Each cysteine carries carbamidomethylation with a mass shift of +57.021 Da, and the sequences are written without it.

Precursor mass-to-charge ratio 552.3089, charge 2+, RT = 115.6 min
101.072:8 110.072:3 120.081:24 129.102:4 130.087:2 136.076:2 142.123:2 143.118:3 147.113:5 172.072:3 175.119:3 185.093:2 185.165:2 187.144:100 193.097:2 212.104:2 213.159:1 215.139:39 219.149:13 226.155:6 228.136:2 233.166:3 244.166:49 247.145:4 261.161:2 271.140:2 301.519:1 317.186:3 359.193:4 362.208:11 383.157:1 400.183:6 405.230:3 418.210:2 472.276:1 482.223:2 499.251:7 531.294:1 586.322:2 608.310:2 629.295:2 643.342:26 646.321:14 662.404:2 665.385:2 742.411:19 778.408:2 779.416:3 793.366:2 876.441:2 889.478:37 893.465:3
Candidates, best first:
#1 TLFVGNLDPK 99%
Modifications: none | Elemental formula: C51H82N12O15 | Theoretical neutral mass: 1102.6023 Da | Share of listed intensity explained: 82% | Backbone bonds with an ion: 8 of 9 | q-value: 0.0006 | Neutral mass: 1102.603 Da | Residues the ladder does not order: T1-L2
What each peak is: 120.08 F immonium; 129.10 y1-H2O; 130.09 y1-NH3; 147.11 y1; 172.07 internal-GN; 187.14 a2; 215.14 b2; 219.15 internal-FV-CO; 226.16 y2-H2O; 228.14 internal-NL; 233.17 internal-LF-CO; 244.17 y2; 247.15 internal-FV; 261.16 internal-LF; 271.14 internal-VGN; 359.19 y3; 362.21 b3; 400.18 internal-GNLD; 418.21 internal-FVGN; 472.28 y4; 586.32 y5; 643.34 y6; 742.41 y7; 889.48 y8

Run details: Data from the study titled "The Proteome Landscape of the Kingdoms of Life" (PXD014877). Recorded for this sample: organism: Gallus gallus; fraction: high-pH fraction 7. Proteins were proteolysed with trypsin. Fragment spectra were generated by HCD and measured on Q Exactive.